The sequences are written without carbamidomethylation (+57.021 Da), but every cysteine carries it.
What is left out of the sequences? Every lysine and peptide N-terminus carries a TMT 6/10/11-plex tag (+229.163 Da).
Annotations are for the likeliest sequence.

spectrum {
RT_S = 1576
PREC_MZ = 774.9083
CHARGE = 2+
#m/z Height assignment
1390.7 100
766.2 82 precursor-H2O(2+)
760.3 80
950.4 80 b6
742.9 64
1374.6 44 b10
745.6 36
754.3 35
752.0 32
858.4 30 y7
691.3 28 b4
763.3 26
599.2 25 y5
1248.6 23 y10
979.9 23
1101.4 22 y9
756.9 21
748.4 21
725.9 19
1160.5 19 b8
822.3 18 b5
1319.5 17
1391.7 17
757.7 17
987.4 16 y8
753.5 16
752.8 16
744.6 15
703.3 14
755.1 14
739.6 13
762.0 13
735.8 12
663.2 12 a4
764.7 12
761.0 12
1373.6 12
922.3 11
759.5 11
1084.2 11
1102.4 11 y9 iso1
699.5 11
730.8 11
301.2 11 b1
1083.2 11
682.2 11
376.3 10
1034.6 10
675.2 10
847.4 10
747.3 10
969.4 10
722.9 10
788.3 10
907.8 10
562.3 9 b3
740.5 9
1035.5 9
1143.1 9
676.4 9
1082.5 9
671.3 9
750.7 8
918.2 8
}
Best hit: AFNEMQPIVDR [very high]
Chemical formula: C65[13C]4H110N17[15N]O20S
Calculated monoisotopic mass: 1547.7969 Da
Precursor error: +3.3 ppm
Bonds covered: 8 of 10
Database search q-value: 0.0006
Source protein: Small ribosomal subunit protein bS20 (rpsT, P0A7U9)
Protein's organism: Escherichia coli
Neutral mass: 1547.802 Da
Order taken from the database: P7-I8, V9-D10

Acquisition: Species: Escherichia coli. The sample: strain: DH5-alpha; material: cell lysate digest; medium: LB broth. Enzymatic digestion was performed using trypsin. Instrument used: Orbitrap Fusion. Fragmentation used: CID. Fragment m/z values are accurate only to about 0.5.